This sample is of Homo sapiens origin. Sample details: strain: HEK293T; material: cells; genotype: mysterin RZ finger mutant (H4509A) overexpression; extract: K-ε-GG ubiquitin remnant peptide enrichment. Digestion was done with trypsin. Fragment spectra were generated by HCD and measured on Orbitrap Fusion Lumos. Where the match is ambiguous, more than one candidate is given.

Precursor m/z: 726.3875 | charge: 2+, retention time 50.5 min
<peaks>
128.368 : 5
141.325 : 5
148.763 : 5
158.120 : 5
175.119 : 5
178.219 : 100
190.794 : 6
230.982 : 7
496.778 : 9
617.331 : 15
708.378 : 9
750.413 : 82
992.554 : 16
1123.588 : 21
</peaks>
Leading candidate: LSQMK[GG]PTYLTR
Estimated confidence: 90%
Close rivals: -
Explained intensity: 51%; Cleavages seen: 4 of 10; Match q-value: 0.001; Organism: Homo sapiens; Precursor neutral mass: 1450.760 Da
Assigned peaks: 750.41: y6 | 1123.59: y8 | 992.55: y7 | 617.33: y9-H2O++ | 496.78: y7++ | 175.12: y1